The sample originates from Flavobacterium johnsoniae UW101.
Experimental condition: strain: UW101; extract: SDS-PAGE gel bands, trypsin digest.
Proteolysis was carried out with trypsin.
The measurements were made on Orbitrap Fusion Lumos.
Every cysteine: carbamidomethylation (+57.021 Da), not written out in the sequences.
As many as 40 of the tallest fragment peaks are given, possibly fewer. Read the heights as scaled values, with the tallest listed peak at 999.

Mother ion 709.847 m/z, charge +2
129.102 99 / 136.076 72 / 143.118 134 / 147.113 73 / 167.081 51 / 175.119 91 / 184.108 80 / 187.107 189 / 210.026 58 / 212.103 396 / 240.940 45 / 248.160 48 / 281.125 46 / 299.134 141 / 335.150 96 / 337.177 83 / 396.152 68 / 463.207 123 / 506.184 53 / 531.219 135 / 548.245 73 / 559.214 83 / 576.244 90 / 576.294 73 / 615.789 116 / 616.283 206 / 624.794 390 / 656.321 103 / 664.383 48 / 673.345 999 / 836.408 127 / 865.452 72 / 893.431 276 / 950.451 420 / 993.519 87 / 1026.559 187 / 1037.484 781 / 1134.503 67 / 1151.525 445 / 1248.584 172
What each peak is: y1 +R at 175.119; y2 +C at 335.150; y3 +Q at 463.207; y4 +L at 576.294; y5 +P at 673.345; y6 +Y at 836.408; y7 +G at 893.431; y8 +G at 950.451; y9 +S at 1037.484; y10 +N at 1151.525; y11 +P at 1248.584; y11^2 at 624.794; y5-NH3 at 656.321; y10-NH3 at 1134.503; y11-H2O^2 at 615.789; y11-NH3^2 at 616.283; a2 at 143.118; internal PN-CO at 184.108; internal PN at 212.103; internal PNS-H2O at 281.125; internal PNS at 299.134; internal PNSGGY at 576.244; immonium Y at 136.076
Suggested sequence: GLPNSGGYPLQCR [99%]
Calculated mass: 1417.6772 Da; Intensity explained: 79%; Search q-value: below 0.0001; Protein's organism: Flavobacterium johnsoniae